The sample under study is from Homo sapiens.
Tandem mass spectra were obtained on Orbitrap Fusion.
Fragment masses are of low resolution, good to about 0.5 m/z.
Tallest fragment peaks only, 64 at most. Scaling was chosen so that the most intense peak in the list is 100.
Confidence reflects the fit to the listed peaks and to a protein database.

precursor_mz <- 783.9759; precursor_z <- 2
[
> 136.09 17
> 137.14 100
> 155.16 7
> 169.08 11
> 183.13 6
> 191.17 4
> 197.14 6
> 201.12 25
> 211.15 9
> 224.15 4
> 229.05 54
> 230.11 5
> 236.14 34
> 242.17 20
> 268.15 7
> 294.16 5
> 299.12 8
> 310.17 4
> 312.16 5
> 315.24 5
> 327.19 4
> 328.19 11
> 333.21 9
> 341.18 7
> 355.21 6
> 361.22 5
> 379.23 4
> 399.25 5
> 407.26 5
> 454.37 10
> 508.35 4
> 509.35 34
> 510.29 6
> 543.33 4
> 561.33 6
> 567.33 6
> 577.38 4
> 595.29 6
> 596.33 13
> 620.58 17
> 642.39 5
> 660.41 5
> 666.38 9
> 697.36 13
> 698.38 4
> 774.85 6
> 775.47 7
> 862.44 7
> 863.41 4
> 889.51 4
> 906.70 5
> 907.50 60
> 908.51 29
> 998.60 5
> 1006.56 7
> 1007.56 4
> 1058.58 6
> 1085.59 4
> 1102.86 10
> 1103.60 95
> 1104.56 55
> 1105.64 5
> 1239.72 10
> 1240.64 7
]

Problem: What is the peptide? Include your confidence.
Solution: EVVK[Label:13C(6)15N(2)]PVPITSPAVSK[Label:13C(6)15N(2)]
Conf.: 0.99
Competing matches: n/a

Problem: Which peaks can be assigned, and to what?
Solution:
y1	155.16
y2	242.17
y3	341.18
y5	509.35
y6	596.33
y7	697.36
y9	907.50
y9 2+	454.37
y10	1006.56
y11	1103.60
y12	1239.72
y12 2+	620.58
b2	229.05
b3	328.19
b5	561.33
b6	660.41
b10	1058.58
y1-H2O	137.14
y2-H2O	224.15
y9-H2O	889.51
y11-H2O	1085.59
b2-H2O	211.15
b3-H2O	310.17
b5-H2O	543.33
b6-H2O	642.39
a2	201.12
y5 isotope	510.29
y7 isotope	698.38
y9 isotope	908.51
y10 isotope	1007.56
y11 isotope	1104.56
y12 isotope	1240.64

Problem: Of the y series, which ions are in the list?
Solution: y1, y2, y3, y5, y6, y7, y9, y10, y11 and y12.

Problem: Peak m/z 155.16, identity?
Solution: The signal at m/z 155.16 is annotated y1: the last residue (K), charge 1+.

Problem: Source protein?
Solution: PDZ and LIM domain protein 5 (PDLIM5, Q96HC4), residues 102 to 116.